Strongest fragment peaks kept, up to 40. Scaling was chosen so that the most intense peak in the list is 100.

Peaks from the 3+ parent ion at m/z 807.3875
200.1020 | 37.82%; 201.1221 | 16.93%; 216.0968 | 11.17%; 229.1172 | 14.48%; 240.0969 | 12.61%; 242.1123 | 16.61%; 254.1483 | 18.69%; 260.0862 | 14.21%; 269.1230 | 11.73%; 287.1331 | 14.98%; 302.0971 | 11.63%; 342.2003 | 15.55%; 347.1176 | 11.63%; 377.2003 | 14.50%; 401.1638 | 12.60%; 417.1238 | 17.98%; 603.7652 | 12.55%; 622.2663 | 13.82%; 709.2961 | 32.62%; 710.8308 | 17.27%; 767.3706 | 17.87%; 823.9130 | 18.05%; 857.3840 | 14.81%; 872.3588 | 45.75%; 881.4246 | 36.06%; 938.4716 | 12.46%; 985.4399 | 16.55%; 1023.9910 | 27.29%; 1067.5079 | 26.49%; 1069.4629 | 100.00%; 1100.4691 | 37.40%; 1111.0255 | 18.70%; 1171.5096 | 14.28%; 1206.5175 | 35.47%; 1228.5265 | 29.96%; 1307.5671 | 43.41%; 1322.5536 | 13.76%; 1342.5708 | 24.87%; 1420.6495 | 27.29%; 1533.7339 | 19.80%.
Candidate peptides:
- GAASSGDIDILLTHPDYTSETEK [0.99]
Modified residues: none
Formula: C103H162N26O41
Monoisotopic mass: 2419.1391 Da
Precursor error: +0.7 ppm
Intensity explained: 64%
Bonds covered: 12 of 22
Source protein: DNA polymerase (POLB, A0A671YLY0)
Species: Sparus aurata
Precursor neutral mass: 2419.141 Da
Residues the ladder does not order: G1-A3, G6-I8, P15-D16, Y17-E20, T21-K23
Fragment assignments: y9 (1069.4629), y11 (1307.5671), b3 (200.1020), y15^2 (881.4246), y10 (1206.5175), y18^2 (1023.9910), y12 (1420.6495), y19^2 (1067.5079), y13 (1533.7339), y20^2 (1111.0255), y14^2 (823.9130), y13^2 (767.3706), y12^2 (710.8308), int DI-28 (201.1221), int IDI (342.2003), b4 (287.1331), y7 (857.3840), y3 (377.2003), int DI (229.1172), int SGD (260.0862), int GDID (401.1638), y10^2 (603.7652), b4-18 (269.1230), int SSGD (347.1176)

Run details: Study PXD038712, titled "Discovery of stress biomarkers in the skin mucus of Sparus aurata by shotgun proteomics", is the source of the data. The sample analysed here came from Sparus aurata. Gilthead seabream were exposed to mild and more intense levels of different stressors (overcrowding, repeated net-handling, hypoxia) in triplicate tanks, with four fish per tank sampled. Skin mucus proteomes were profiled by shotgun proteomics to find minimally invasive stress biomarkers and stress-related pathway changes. The sample: material: skin mucus; treatment: hypoxia. The protease used was trypsin. Measured on Q Exactive.